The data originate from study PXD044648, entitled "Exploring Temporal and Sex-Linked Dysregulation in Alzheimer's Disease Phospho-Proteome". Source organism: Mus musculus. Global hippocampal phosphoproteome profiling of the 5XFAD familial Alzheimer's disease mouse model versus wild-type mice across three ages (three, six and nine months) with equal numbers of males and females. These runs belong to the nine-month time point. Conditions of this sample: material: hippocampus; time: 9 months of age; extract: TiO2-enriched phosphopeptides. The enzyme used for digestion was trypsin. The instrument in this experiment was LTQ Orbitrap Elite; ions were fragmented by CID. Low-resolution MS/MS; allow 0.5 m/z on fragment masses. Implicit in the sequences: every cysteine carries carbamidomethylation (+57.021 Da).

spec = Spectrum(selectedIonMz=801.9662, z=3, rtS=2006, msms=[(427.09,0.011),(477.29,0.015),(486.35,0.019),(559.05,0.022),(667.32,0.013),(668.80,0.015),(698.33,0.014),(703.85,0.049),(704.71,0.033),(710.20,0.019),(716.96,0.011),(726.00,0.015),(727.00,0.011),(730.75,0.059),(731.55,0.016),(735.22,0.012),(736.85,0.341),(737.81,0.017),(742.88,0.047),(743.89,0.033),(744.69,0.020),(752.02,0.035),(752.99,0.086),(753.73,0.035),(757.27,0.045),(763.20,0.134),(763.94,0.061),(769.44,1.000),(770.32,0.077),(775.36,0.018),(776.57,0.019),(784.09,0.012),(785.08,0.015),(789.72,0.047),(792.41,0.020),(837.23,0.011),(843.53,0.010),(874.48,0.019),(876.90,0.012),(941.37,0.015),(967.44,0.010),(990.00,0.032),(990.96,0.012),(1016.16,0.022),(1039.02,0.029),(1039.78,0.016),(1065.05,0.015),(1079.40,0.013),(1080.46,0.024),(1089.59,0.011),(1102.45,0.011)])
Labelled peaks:
y17++	1039.02
y7-H3PO4	757.27
y13-H3PO4++	789.72
y17-H3PO4++	990.00
b18-H3PO4++	1016.16
b19-H3PO4++	1080.46
precursor-H3PO4+++	769.44
Sequences that fit:
1. AKKPESSKDS(ph)S(ph)EDES(ph)GPEEK	unlikely
2. AKKPES(ph)SKDS(ph)SEDES(ph)GPEEK	unlikely
3. AKKPES(ph)SKDSS(ph)EDES(ph)GPEEK	unlikely
4. AKKPESS(ph)KDS(ph)SEDES(ph)GPEEK	unlikely
Same sequence; the site is what is uncertain.
Measured neutral mass: 2402.877 Da